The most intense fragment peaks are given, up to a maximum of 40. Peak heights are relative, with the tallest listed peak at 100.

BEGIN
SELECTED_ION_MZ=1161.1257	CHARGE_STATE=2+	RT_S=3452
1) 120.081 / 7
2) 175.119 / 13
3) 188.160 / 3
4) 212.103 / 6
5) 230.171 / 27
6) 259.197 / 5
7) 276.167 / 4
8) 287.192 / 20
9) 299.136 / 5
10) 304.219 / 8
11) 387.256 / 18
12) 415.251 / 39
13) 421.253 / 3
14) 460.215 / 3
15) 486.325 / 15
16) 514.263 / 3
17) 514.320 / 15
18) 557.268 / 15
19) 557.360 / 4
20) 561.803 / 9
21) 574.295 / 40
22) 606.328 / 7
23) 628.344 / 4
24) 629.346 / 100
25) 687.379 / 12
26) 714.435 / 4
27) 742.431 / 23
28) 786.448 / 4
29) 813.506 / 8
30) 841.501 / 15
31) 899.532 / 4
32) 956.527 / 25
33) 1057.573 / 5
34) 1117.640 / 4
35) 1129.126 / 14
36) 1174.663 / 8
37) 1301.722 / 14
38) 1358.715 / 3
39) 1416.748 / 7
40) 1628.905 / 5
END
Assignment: (tmt)-GQVDLVDTM(ox)AFLVIPNSTR
Conf.: 99%
Modified residues: a TMT 6/10/11-plex tag on the N-terminus and oxidation on M9 | Intensity explained: 91% | From protein: Titin (Ttn, A2ASS6) | Residues: 20441-20459 | Species: Mus musculus | Neutral mass: 2320.237 Da | Stretches of unproven order: A10-F11, P15-S17
Peak annotations: y1 = 175.119; y2 = 276.167; y5 = 574.295; y6 = 687.379; y7 = 786.448; y8 = 899.532; y10 = 1117.640; b1 = 287.192; b2 = 415.251; b3 = 514.320; b4 = 629.346; b5 = 742.431; b6 = 841.501; b7 = 956.527; b8 = 1057.573; y4-NH3 = 460.215; y5-NH3 = 557.268; y12-CH4SO = 1301.722; y13-CH4SO = 1416.748; y15-CH4SO = 1628.905; b11-CH4SO = 1358.715; a1 = 259.197; a2 = 387.256; a3 = 486.325; a5 = 714.435; a6 = 813.506; p-CH4SO++ = 1129.126; internal PN = 212.103; internal PNS = 299.136; Imm-F = 120.081; whole tag = 230.171

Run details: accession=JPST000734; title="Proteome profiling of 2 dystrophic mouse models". In terms of species, the sample is from Mus musculus. Experimental condition: strain: C57BL/6 background; material: tibialis anterior muscle; health: mixed: healthy and Duchenne muscular dystrophy models; time: 80 weeks of age; multiplexed genotypes: wild type, mdx, mdx52 (3 mice each); fraction: IEF fraction 27. The protease here was trypsin. The fragmentation method was HCD, and the measurements were made on Q Exactive.